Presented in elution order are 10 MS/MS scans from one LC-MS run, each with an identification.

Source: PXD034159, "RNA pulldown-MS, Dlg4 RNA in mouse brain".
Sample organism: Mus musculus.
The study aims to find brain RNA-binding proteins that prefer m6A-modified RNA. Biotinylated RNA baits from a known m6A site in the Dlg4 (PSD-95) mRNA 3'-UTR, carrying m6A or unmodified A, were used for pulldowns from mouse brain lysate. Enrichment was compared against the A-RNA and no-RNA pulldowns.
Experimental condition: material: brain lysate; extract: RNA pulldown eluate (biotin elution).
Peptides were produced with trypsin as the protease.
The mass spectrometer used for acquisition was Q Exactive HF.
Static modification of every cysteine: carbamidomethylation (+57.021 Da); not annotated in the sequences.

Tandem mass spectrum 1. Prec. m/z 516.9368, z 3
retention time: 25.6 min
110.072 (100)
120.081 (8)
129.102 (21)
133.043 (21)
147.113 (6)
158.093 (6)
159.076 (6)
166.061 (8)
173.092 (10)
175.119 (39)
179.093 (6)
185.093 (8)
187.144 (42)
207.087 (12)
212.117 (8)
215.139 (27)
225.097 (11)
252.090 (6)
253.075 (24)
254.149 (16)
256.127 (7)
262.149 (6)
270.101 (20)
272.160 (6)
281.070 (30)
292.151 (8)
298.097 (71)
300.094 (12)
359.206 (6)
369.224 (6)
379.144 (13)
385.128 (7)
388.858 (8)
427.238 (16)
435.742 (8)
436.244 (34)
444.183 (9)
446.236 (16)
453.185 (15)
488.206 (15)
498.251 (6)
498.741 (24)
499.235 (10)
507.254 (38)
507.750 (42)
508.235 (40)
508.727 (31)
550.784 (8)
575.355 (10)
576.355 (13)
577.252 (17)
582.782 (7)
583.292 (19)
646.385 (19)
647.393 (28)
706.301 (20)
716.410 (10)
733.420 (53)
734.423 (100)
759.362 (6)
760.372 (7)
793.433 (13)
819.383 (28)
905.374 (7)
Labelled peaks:
| m/z | ion |
|---|---|
| 110.07 | imm. H |
| 158.09 | y(1)-NH3 |
| 159.08 | b(2) |
| 175.12 | y(1) |
| 254.15 | b(3)-H2O |
| 272.16 | b(3) |
| 292.15 | y(5)++ |
| 359.21 | y(3) |
| 446.24 | y(4) |
| 550.78 | y(10)-CH4SO++ |
| 582.78 | y(10)++ |
| 583.29 | y(5) |
| 793.43 | y(7) |
Proposed sequence: ASLLHSM(+15.99)PLHSSPR
Confidence in the match: very strong, 99%
Not ruled out: none found
Modified residues: oxidation on M7
Mass error: +0.5 ppm
Residues whose order the peaks leave open: A1-S2, H5-M7, P8-L9, S12-P13

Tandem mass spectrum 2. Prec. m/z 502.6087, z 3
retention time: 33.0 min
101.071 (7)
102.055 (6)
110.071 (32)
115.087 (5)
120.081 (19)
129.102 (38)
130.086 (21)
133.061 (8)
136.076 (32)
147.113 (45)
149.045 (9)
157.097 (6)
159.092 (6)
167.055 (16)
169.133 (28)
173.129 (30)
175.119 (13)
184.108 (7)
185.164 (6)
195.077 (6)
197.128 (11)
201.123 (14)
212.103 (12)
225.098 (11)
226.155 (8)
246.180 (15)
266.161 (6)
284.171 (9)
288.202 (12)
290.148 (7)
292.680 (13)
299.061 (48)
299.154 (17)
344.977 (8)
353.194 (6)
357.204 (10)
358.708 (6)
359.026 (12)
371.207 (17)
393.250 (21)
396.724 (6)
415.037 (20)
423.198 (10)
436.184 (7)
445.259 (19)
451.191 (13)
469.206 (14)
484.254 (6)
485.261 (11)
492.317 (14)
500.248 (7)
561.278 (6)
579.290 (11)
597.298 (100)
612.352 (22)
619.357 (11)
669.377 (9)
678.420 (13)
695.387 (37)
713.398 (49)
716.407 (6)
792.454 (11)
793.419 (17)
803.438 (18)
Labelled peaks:
| m/z | ion |
|---|---|
| 102.06 | imm. E |
| 110.07 | imm. H |
| 129.10 | y(1)-H2O |
| 130.09 | y(1)-NH3 |
| 147.11 | y(1) |
| 157.10 | b(3)++ |
| 159.09 | imm. W |
| 169.13 | internal PV-CO |
| 197.13 | internal PV |
| 225.10 | internal SH |
| 226.16 | b(2) |
| 266.16 | y(2)-H2O |
| 284.17 | y(2) |
| 290.15 | y(5)-H2O++ |
| 299.15 | y(5)++ |
| 353.19 | y(3)-H2O |
| 357.20 | b(6)++ |
| 371.21 | y(3) |
| 396.72 | b(7)-H2O++ |
| 451.19 | internal PESH |
| 484.25 | internal PSWL |
| 500.25 | y(4) |
| 579.29 | y(5)-H2O |
| 597.30 | y(5) |
| 612.35 | b(5) |
| 695.39 | b(6)-H2O |
| 713.40 | b(6) |
| 793.42 | y(7) |
Proposed sequence: KPSWLTPVPESHK
Confidence in the match: very strong, 99%
Not ruled out: none found
Modified residues: none
Mass error: +0.3 ppm
Residues whose order the peaks leave open: K1-P2, W4-L5, P7-V8

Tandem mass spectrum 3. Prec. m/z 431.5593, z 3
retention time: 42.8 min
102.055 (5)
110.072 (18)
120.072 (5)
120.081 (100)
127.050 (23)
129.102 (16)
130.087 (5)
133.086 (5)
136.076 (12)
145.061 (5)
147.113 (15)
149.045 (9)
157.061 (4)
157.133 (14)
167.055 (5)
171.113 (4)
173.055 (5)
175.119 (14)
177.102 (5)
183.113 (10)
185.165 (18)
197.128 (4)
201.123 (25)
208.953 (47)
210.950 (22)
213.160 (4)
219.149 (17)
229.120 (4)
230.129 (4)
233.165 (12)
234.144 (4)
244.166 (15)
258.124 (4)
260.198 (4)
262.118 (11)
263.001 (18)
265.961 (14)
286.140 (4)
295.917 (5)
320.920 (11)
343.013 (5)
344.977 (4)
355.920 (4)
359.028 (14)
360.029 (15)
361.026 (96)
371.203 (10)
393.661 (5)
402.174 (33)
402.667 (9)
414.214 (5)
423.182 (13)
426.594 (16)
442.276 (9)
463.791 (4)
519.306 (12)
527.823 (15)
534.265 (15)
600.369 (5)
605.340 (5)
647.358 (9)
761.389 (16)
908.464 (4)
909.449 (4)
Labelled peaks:
| m/z | ion |
|---|---|
| 110.07 | imm. H |
| 120.08 | imm. F |
| 129.10 | y(1)-H2O |
| 130.09 | y(1)-NH3 |
| 136.08 | imm. Y |
| 145.06 | a(2) |
| 147.11 | y(1) |
| 173.06 | b(2) |
| 177.10 | y(3)-H2O++ |
| 234.14 | y(2) |
| 286.14 | b(3) |
| 371.20 | y(3) |
| 414.21 | internal IYH |
| 534.27 | y(4) |
| 647.36 | y(5) |
| 761.39 | y(6) |
| 908.46 | y(7) |
Proposed sequence: GDIVFNIYHSK
Confidence in the match: very strong, 99%
Not ruled out: none found
Modified residues: none
Mass error: -0.0 ppm
Residues whose order the peaks leave open: G1-D2

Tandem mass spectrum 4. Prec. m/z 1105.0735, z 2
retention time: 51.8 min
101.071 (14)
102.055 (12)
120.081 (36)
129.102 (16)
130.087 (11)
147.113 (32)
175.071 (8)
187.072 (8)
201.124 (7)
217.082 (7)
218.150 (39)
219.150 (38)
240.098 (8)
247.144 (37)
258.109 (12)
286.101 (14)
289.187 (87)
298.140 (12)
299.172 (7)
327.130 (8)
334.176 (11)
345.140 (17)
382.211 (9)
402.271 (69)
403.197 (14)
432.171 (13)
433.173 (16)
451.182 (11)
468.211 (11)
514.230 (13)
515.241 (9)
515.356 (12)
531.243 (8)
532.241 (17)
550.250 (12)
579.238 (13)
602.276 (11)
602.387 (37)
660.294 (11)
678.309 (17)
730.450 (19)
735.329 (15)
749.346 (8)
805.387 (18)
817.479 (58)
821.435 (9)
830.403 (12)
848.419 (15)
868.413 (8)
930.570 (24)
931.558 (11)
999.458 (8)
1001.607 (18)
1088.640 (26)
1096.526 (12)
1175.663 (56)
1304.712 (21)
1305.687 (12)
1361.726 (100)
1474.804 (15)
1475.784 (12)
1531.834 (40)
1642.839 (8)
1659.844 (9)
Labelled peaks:
| m/z | ion |
|---|---|
| 101.07 | imm. Q |
| 102.06 | imm. E |
| 120.08 | imm. F |
| 129.10 | y(1)-H2O |
| 130.09 | y(1)-NH3 |
| 147.11 | y(1) |
| 175.07 | internal SS |
| 187.07 | internal GE |
| 201.12 | y(2)-NH3 |
| 217.08 | internal SE |
| 218.15 | y(2) |
| 219.15 | a(2) |
| 240.10 | internal EQ-H2O |
| 247.14 | b(2) |
| 258.11 | internal EQ |
| 289.19 | y(3) |
| 299.17 | internal QGL |
| 327.13 | internal SEQ-H2O |
| 334.18 | b(3) |
| 345.14 | internal SEQ |
| 402.27 | y(4) |
| 403.20 | b(4)-H2O |
| 432.17 | internal SSEQ |
| 451.18 | internal FSSE |
| 515.36 | y(5) |
| 532.24 | b(5)-H2O |
| 550.25 | b(5) |
| 602.39 | y(6) |
| 660.29 | b(6)-H2O |
| 678.31 | b(6) |
| 730.45 | y(7) |
| 735.33 | b(7) |
| 817.48 | y(8) |
| 830.40 | b(8)-H2O |
| 848.42 | b(8) |
| 930.57 | y(9) |
| 1001.61 | y(10) |
| 1088.64 | y(11) |
| 1175.66 | y(12) |
| 1304.71 | y(13) |
| 1361.73 | y(14) |
| 1474.80 | y(15) |
| 1531.83 | y(16) |
Proposed sequence: VFSSEQGLGESSALSQSIIAAK
Confidence in the match: very strong, 99%
Not ruled out: none found
Modified residues: none
Mass error: +2.3 ppm
Residues whose order the peaks leave open: V1-F2, S4-E5

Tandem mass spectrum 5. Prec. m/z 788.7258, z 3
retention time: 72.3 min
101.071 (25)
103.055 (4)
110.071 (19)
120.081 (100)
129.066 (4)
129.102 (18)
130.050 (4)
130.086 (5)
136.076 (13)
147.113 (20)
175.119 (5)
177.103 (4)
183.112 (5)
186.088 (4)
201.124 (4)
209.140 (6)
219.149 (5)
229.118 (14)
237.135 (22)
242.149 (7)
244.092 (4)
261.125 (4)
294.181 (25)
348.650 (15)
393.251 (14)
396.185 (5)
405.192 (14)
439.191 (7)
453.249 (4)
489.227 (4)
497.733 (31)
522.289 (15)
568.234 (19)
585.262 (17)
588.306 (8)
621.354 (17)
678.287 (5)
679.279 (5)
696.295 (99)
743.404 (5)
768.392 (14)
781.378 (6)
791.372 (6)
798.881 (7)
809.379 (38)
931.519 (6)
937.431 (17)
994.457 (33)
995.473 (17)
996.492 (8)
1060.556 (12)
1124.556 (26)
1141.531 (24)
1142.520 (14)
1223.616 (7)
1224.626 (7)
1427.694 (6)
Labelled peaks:
| m/z | ion |
|---|---|
| 101.07 | imm. Q |
| 110.07 | imm. H |
| 120.08 | imm. F |
| 129.10 | y(1)-H2O |
| 130.09 | y(1)-NH3 |
| 147.11 | y(1) |
| 186.09 | internal QG |
| 201.12 | internal VE-CO |
| 209.14 | a(2) |
| 229.12 | internal VE |
| 237.14 | b(2) |
| 242.15 | internal QI |
| 244.09 | internal EN |
| 261.13 | internal LM(+15.99) |
| 294.18 | y(2) |
| 348.65 | b(6)++ |
| 393.25 | y(3) |
| 396.19 | b(7)-H2O++ |
| 405.19 | b(7)++ |
| 439.19 | b(4) |
| 489.23 | b(9)-NH3++ |
| 497.73 | b(9)++ |
| 522.29 | y(4) |
| 568.23 | b(5) |
| 621.35 | y(5) |
| 678.29 | b(6)-H2O |
| 679.28 | b(6)-NH3 |
| 696.30 | b(6) |
| 768.39 | y(6) |
| 781.38 | a(7) |
| 791.37 | b(7)-H2O |
| 798.88 | b(14)++ |
| 809.38 | b(7) |
| 931.52 | y(8)-CH4SO |
| 937.43 | b(8) |
| 994.46 | b(9) |
| 1124.56 | y(9) |
| 1141.53 | b(10) |
| 1223.62 | y(10) |
| 1224.63 | y(10) iso1 |
Proposed sequence: HVSDEQIQGFVENLM(+15.99)VEVFK
Confidence in the match: very strong, 99%
Not ruled out: none found
Modified residues: oxidation on M15
Mass error: +3.7 ppm
Residues whose order the peaks leave open: H1-V2, S3-D4, E12-L14

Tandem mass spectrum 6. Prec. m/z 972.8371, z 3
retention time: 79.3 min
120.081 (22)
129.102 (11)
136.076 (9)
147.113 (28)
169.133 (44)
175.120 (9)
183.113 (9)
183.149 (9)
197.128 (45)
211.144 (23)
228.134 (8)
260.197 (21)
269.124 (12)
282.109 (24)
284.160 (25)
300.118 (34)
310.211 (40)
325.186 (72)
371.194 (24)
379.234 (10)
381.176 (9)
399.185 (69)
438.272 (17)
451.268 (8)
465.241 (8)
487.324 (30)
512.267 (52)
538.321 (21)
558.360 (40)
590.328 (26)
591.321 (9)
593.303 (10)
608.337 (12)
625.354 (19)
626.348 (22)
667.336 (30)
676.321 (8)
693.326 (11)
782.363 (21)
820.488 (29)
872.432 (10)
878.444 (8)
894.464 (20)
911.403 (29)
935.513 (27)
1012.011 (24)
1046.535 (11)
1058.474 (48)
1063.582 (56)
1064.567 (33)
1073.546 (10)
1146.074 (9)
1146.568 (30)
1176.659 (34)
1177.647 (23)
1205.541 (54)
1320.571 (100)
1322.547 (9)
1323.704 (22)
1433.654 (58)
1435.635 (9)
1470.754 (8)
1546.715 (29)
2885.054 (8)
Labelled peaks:
| m/z | ion |
|---|---|
| 120.08 | imm. F |
| 129.10 | y(1)-H2O |
| 136.08 | imm. Y |
| 147.11 | y(1) |
| 183.11 | b(2)-H2O |
| 260.20 | y(2) |
| 269.12 | internal NPG |
| 284.16 | b(3)-H2O |
| 325.19 | internal PLN |
| 465.24 | internal PGNPV |
| 487.32 | y(4) |
| 558.36 | y(5) |
| 593.30 | internal PLNPGN |
| 608.34 | b(6)-H2O |
| 626.35 | b(6) |
| 820.49 | y(7) |
| 894.46 | b(9) |
| 935.51 | y(8) |
| 1012.01 | y(17)++ |
| 1046.54 | y(9)-NH3 |
| 1063.58 | y(9) |
| 1073.55 | b(11)-NH3 |
| 1146.07 | y(20)++ |
| 1176.66 | y(10) |
| 1470.75 | y(12) |
Proposed sequence: ISTPLNPGNPVNNQM(+15.99)FIQDYVANLLK
Confidence in the match: strong, 90%
Not ruled out: none found
Modified residues: oxidation on M15
Mass error: +1.5 ppm
Residues whose order the peaks leave open: I1-N6, P7-N9, P10-Q14, M15-F16, Y20-V21, N23-L24

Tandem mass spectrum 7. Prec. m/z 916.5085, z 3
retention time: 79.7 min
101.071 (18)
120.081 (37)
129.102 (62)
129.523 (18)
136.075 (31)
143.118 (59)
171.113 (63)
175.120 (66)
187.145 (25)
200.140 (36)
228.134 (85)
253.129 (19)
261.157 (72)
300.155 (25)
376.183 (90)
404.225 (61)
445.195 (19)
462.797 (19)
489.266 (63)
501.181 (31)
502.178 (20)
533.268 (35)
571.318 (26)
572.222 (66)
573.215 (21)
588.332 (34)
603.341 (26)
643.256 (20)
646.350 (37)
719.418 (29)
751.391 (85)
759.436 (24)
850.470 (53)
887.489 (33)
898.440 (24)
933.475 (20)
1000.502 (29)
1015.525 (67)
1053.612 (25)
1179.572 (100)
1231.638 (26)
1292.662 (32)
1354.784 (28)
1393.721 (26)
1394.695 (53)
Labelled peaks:
| m/z | ion |
|---|---|
| 129.10 | y(1)-H2O |
| 136.08 | imm. Y |
| 261.16 | y(3) |
| 376.18 | y(4) |
| 445.20 | internal TIDD |
| 462.80 | b(9)++ |
| 489.27 | y(5) |
| 571.32 | y(6)-NH3 |
| 588.33 | y(6) |
| 719.42 | b(14)-H2O++ |
| 751.39 | y(7) |
| 850.47 | y(8) |
| 1053.61 | b(10) |
| 1179.57 | y(11) |
| 1292.66 | y(12) |
| 1354.78 | b(13) |
| 1393.72 | y(13) |
Proposed sequence: KIVIATNIAETSITIDDVVYVIDGGK
Confidence in the match: strong, 90%
Not ruled out: none found
Modified residues: none
Mass error: +1.2 ppm
Residues whose order the peaks leave open: K1-A9, T11-I13, D16-V18, G24-K26
Likely co-fragmented peptide: AVEYLLELNNIIESQQQLLETQR [z=3] - b(2) 171.11, y(1) 175.12, b(3) 300.16, y(3) 404.23, y(4) 533.27, y(5) 646.35, y(6) 759.44, y(7) 887.49

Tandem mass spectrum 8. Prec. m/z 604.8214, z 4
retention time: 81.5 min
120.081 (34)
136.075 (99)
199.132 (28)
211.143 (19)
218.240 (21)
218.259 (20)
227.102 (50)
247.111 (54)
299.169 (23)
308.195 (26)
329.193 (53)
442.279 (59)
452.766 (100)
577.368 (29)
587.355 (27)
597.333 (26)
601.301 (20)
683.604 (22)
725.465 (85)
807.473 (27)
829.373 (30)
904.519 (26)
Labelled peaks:
| m/z | ion |
|---|---|
| 120.08 | imm. F |
| 136.08 | imm. Y |
| 211.14 | internal IP |
| 227.10 | internal PE |
| 247.11 | b(2) |
| 329.19 | y(3) |
| 442.28 | y(4) |
| 601.30 | internal PEINF |
| 725.47 | y(7) |
| 829.37 | b(7) |
Proposed sequence: VM(+15.99)IPQDEYPEINFVGLLIGPR
Confidence in the match: strong, 90%
Not ruled out: none found
Modified residues: oxidation on M2
Mass error: +2.3 ppm
Residues whose order the peaks leave open: V1-M2, I3-E7, Y8-V14, G15-L17, G19-R21

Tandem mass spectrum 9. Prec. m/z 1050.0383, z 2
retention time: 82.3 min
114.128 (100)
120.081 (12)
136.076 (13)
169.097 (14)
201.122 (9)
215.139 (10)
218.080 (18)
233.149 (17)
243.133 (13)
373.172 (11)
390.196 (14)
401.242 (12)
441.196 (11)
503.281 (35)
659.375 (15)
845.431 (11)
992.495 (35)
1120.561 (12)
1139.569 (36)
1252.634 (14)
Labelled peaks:
| m/z | ion |
|---|---|
| 120.08 | imm. F |
| 201.12 | b(2) |
| 215.14 | internal LE-CO |
| 243.13 | internal LE |
| 373.17 | y(3)-NH3 |
| 390.20 | y(3) |
| 503.28 | y(4) |
| 659.38 | y(6) |
| 845.43 | y(8) |
| 992.50 | y(9) |
| 1139.57 | y(10) |
| 1252.63 | y(11) |
Proposed sequence: LSLEEFQLFFADGVLNEK
Confidence in the match: strong, 90%
Not ruled out: none found
Modified residues: none
Mass error: -0.1 ppm
Residues whose order the peaks leave open: L1-S2, L3-Q7, A11-D12, G13-V14, N16-K18

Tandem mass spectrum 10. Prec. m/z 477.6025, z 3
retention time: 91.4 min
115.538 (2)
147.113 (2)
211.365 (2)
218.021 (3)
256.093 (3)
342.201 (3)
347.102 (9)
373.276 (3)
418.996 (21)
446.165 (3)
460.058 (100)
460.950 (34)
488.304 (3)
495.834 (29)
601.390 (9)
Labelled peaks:
| m/z | ion |
|---|---|
| 147.11 | y(1) |
| 347.10 | b(3) |
| 373.28 | y(3) |
| 446.17 | b(4) |
| 488.30 | y(4) |
| 601.39 | y(5) |
Proposed sequence: DCAVLSAILDLIK
Confidence in the match: strong, 90%
Not ruled out: none found
Modified residues: only the fixed ones
Mass error: +0.4 ppm
Residues whose order the peaks leave open: D1-A3, L5-I8